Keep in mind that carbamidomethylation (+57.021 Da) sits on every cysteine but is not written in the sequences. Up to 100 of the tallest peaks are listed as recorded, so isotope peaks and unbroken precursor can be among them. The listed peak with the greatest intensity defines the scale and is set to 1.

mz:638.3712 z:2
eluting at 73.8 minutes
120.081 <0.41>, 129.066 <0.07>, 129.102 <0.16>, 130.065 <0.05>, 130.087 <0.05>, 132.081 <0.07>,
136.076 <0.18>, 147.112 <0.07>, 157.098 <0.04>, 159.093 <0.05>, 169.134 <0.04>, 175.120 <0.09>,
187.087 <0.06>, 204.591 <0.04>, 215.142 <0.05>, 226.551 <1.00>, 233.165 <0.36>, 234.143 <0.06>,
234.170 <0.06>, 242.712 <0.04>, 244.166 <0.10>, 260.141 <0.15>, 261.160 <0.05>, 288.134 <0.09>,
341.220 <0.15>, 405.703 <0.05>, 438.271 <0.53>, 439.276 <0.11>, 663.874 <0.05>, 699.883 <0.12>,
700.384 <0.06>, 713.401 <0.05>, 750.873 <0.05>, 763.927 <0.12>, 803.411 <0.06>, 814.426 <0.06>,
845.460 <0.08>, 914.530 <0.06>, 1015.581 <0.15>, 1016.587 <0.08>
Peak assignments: y1 at 147.11, y2 at 244.17, y3 at 341.22, y4 at 438.27, y8 at 914.53, y9 at 1015.58, b2 at 261.16, y1-H2O at 129.10, y1-NH3 at 130.09, a2 at 233.17, imm F at 120.08, imm Y at 136.08, a2 M+1 at 234.17, y4 M+1 at 439.28, y9 M+1 at 1016.59
Possible identities:
1) FITSYLLPPPK	99%
Mods: none | Elemental formula: C64H98N12O15 | Monoisotopic mass: 1274.7275 Da | Precursor mass error: +0.3 ppm | Bonds covered: 6 of 10 | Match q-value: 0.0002 | Precursor neutral mass: 1274.728 Da

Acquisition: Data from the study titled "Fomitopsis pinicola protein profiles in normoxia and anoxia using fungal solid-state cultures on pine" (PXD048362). Species: Fomitopsis pinicola. Protein cleavage by trypsin. Analysis was carried out on Orbitrap Exploris 480.